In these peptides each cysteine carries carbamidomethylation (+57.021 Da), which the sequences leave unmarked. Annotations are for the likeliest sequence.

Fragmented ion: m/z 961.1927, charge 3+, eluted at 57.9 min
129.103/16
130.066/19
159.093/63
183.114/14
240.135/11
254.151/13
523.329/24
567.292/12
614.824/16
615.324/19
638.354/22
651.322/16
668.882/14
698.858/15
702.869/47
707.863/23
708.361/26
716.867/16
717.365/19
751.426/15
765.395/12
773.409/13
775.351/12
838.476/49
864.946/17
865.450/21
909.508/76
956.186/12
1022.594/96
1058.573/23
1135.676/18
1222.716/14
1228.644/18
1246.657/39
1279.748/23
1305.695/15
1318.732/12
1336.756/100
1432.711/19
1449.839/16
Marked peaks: 1336.756 [y13+], 1022.594 [y9+], 909.508 [y8+], 159.093 [W immonium], 838.476 [y7+], 1246.657 [b11+], 708.361 [b12-NH3++], 523.329 [y4+], 707.863 [b12-H2O++], 1279.748 [y12+], 1058.573 [b9+], 638.354 [y5+], 865.450 [b16-NH3++], 1432.711 [b12+], 615.324 [b11-NH3++], 717.365 [b12++ isotope], 1135.676 [y10+], 1228.644 [b11-H2O+], 864.946 [b16-H2O++], 129.103 [y1-H2O+], 716.867 [b12++], 1449.839 [y14+], 614.824 [b11-H2O++], 1305.695 [y23++], 751.426 [y6+], 668.882 [y13++], 1222.716 [y11+], 183.114 [b2-H2O+], 773.409 [b13++], 254.151 [b3-H2O+], 1318.732 [y13-H2O+], 765.395 [b7-NH3+]
Candidates:
  ISAPQERLYSTWIGGSILASLDTFKK, probability 99%
Mods: none
Chemical formula: C132H209N33O39
Bond coverage: 14 of 25
Residues the ladder does not order: I1-A3, P4-Y9, S10-T11, T23-K26

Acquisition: Organism: Homo sapiens. The protease here was trypsin. Fragmentation was done with HCD.